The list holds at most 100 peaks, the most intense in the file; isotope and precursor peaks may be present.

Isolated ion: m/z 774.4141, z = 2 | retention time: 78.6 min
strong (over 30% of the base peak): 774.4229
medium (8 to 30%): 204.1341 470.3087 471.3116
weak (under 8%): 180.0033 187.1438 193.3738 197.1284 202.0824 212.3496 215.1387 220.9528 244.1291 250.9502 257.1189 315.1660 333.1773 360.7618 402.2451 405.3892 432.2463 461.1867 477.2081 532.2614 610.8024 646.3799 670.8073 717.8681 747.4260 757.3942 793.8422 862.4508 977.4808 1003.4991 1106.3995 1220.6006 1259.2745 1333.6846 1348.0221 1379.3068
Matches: {"ITIDKDN[Deamidated]TTIVEGK": "firm"}
Modifications: deamidation on N7; Molecular formula: C66H114N16O26; Calculated mass: 1546.8090 Da; Bonds covered: 11 of 13; Neutral mass: 1546.814 Da; Order taken from the database: D4-K5, G13-K14
Annotated peaks:
187.1438 → a2
197.1284 → b2-H2O
204.1341 → y2
215.1387 → b2
244.1291 → DK internal
315.1660 → y3-H2O
333.1773 → y3
432.2463 → y4
610.8024 → y11^2
646.3799 → y6
717.8681 → y13^2
747.4260 → y7
862.4508 → y8
977.4808 → y9
1003.4991 → b9
1220.6006 → y11
1333.6846 → y12

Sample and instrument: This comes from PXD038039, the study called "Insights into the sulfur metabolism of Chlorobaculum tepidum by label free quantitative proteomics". Source species: Chlorobaculum tepidum TLS. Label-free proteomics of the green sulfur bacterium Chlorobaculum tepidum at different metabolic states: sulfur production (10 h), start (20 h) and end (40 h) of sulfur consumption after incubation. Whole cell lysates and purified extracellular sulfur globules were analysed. Conditions of this sample: material: whole cell lysate; time: 40 hours post incubation. Digest: trypsin. Note that fragmentation was by HCD.